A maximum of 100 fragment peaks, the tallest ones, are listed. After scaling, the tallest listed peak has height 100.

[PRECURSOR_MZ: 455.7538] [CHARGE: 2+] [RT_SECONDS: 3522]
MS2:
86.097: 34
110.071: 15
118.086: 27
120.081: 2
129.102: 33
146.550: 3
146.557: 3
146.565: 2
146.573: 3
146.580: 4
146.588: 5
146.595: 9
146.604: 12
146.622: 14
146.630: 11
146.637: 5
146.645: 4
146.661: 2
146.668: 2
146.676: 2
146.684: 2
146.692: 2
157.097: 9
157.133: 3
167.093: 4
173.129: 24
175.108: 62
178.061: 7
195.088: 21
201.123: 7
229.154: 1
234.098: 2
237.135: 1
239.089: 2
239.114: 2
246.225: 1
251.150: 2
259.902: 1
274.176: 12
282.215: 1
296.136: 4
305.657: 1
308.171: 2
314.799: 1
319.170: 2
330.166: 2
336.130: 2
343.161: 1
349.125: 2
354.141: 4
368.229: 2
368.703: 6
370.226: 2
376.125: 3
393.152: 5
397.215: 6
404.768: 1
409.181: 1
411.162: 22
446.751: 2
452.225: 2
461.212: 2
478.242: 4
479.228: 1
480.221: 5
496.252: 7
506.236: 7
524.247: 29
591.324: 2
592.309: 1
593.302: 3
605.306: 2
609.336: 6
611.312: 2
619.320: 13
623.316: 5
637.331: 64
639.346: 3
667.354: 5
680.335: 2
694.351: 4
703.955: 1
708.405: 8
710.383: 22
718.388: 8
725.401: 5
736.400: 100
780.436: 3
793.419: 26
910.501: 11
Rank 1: GHTDILVGV (very strong, 99%)
Modified residues: none; Monoisotopic mass: 909.4920 Da; Explained intensity: 66%; Bonds covered: 7 of 8; Source protein: Exosome complex component RRP42 (EXOSC7, Q15024); Position in protein: 54-62; Measured neutral mass: 909.493 Da; Order not shown by the fragments: G1-H2
Annotation: 118.086 is y1; 175.108 is y2; 274.176 is y3; 195.088 is b2; 296.136 is b3; 411.162 is b4; 524.247 is b5; 637.331 is b6; 319.170 is b6++; 736.400 is b7; 368.703 is b7++; 793.419 is b8; 397.215 is b8++; 157.097 is y2-H2O; 393.152 is b4-H2O; 506.236 is b5-H2O; 619.320 is b6-H2O; 718.388 is b7-H2O; 167.093 is a2; 496.252 is a5; 609.336 is a6; 708.405 is a7; 446.751 is prec-H2O++; 910.501 is prec; 239.114 is internal HT; 330.166 is internal TDI; 336.130 is internal HTD-H2O; 354.141 is internal HTD; 86.097 is immonium L/I; 110.071 is immonium H

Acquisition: The sample is from Homo sapiens. Data were acquired on peptides that had not been treated with a protease. The data come from Orbitrap Fusion.